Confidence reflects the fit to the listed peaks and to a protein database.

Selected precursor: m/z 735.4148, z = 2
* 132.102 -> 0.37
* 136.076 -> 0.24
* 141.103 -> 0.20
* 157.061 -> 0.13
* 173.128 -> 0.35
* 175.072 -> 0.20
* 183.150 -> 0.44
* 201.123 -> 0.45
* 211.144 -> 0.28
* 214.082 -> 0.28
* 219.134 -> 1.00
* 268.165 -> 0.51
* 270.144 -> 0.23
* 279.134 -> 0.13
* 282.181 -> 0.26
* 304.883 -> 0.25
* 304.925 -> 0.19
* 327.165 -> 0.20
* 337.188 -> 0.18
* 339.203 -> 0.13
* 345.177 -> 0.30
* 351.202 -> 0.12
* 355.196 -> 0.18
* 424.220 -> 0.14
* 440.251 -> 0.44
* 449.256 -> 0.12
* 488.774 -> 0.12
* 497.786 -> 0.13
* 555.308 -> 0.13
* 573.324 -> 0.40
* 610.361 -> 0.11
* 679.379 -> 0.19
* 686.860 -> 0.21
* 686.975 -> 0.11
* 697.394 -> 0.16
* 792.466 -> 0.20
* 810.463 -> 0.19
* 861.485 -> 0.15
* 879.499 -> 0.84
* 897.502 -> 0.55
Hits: {"APLGTLGSLSPLGSSI": "secure"}
Modified residues: none; Calculated monoisotopic mass: 1468.8137 Da; Precursor mass error: +0.9 ppm; Bonds covered: 9 of 15; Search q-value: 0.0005; Protein: Uncharacterized protein (HERILL_LOCUS3992, A0A7R8YPL2); Protein positions: 48-63; Taxon: Hermetia illucens; Observed mass: 1468.815 Da
Fragment matches: y1 = 132.102, a2 = 141.103, int SS-H2O = 157.061, int SS = 175.072, int PL-CO = 183.150, y2-H2O = 201.123, int PL = 211.144, y2 = 219.134, int PLG = 268.165, b3 = 282.181, b4 = 339.203, y4-H2O = 345.177, int SPLG = 355.196, b5 = 440.251, y6-H2O = 555.308, y6 = 573.324, b7 = 610.361, b8-H2O = 679.379, b8 = 697.394, b9-H2O = 792.466, b9 = 810.463, b10-H2O = 879.499, b10 = 897.502

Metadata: Sample origin: Hermetia illucens. Recorded for this sample: material: whole larvae; time: fifth-instar larvae, 24 h after challenge; treatment: untreated control; extract: 8 M urea lysate, ultrafiltration filtrate (peptides). These peptides were analyzed without prior protease digestion. Measured on Q Exactive HF-X (HCD).